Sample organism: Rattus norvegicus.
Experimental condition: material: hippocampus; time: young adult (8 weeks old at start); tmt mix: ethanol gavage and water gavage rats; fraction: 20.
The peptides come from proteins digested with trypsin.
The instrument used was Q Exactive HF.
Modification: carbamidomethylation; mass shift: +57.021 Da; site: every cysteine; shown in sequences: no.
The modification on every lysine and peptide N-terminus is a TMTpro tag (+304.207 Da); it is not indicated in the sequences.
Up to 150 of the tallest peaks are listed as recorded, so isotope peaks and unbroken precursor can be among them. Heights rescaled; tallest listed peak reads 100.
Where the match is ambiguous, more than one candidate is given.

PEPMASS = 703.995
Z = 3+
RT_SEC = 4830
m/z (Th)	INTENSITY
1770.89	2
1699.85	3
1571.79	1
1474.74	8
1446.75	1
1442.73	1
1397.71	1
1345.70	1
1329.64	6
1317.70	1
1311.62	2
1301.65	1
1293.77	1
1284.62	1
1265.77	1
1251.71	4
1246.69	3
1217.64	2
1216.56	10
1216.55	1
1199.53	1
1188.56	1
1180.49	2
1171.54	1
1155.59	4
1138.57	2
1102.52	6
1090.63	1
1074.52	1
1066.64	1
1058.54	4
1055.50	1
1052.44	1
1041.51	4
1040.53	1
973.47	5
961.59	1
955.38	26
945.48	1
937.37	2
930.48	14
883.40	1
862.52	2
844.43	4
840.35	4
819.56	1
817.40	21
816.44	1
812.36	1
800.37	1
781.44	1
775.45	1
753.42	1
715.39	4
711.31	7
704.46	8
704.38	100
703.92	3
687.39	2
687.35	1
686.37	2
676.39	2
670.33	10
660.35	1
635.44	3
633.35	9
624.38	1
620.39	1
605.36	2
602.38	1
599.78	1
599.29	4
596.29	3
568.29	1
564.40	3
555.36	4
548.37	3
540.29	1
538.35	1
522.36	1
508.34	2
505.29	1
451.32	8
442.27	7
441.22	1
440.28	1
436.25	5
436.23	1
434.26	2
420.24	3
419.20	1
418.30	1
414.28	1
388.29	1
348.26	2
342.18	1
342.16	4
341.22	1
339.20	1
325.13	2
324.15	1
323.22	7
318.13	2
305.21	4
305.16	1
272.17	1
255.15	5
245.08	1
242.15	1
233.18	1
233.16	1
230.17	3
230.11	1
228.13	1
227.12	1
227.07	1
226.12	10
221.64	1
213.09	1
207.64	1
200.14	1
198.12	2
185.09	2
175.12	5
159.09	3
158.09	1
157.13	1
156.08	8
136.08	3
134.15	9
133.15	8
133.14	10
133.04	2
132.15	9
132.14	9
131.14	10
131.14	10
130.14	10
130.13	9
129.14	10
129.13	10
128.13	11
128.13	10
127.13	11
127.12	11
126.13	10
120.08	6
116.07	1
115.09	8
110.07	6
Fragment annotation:
120.08 → F immonium
126.13 → tag reporter
127.12 → tag reporter
127.13 → tag reporter
128.13 → tag reporter
128.13 → tag reporter
129.13 → tag reporter
129.14 → tag reporter
130.13 → tag reporter
130.14 → tag reporter
131.14 → tag reporter
131.14 → tag reporter
132.14 → tag reporter
132.15 → tag reporter
133.04 → C(cam) immonium
133.14 → tag reporter
133.15 → tag reporter
134.15 → tag reporter
136.08 → Y immonium
158.09 → y1-NH3
175.12 → y1
305.16 → y2-NH3
305.21 → tag ion
339.20 → internal PQL
419.20 → y3-NH3
436.23 → y3
436.25 → b1
568.29 → a2
596.29 → b2
599.29 → y4
670.33 → y5
711.31 → b3
800.37 → y6-NH3
812.36 → a4
817.40 → y6
840.35 → b4
930.48 → y7
937.37 → b5-H2O
955.38 → b5
1041.51 → y8-NH3
1052.44 → b6
1058.54 → y8
1138.57 → y9-NH3
1155.59 → y9
1180.49 → b7
Candidate sequences: {"MCDEDPQLFAYNFR": "high, 99%"}
Modifications: only the fixed ones | Theoretical neutral mass: 2108.9620 Da | Source protein: Dimethyladenosine transferase 1, mitochondrial (Tfb1m, Q811P6) | Location: 310-323 | Order taken from the database: N12-F13